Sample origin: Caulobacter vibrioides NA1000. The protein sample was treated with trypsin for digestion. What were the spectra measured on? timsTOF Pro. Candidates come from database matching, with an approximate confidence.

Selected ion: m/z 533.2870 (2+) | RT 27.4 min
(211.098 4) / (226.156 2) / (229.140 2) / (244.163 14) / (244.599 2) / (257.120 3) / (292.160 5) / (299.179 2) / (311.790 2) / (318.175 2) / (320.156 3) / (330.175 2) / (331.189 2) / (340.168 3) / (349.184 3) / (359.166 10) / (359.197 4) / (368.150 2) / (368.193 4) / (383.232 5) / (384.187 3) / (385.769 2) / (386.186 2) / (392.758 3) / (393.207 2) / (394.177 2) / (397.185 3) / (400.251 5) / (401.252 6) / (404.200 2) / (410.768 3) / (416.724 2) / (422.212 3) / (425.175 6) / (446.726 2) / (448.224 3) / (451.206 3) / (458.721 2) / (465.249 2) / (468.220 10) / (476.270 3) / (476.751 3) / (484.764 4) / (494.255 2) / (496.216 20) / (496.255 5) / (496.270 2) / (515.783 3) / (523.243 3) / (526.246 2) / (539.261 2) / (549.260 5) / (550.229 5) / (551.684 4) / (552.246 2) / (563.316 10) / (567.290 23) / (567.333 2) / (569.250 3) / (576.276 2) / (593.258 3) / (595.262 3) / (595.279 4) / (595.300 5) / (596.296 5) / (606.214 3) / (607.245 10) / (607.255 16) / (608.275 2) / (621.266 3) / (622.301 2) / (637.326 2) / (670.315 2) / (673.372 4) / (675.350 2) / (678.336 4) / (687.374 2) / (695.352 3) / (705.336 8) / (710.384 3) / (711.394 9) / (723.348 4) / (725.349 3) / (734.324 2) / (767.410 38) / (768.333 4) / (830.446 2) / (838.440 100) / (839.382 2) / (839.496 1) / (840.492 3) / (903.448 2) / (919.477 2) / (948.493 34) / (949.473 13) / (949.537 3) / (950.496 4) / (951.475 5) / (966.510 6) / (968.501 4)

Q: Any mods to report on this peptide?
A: None to report.

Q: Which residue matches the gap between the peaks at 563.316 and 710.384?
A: Observed difference: 147.068. Matching residue: phenylalanine (F). Residue mass: 147.068.

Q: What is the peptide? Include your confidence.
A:
- VQAGFYGVPK, 0.99

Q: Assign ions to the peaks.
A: y8 838.440; y7 767.410; y2 244.163; y9-NH3 949.473; y5 563.316; b7-H2O 705.336; y9 966.510; y4-NH3 383.232; y4 400.251; b7 723.348; y6 710.384; a7 695.352; y2-H2O 226.156; b9 919.477

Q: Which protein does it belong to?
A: ABC transporter ATP-binding protein (CCNA_00188, A0A0H3C4N4), residues 109 to 118.

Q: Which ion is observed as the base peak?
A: The signal at m/z 838.440 corresponds to y8, namely the last 8 residues (AGFYGVPK), charge 1+.

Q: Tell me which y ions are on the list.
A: y2, y4, y5, y6, y7, y8 and y9.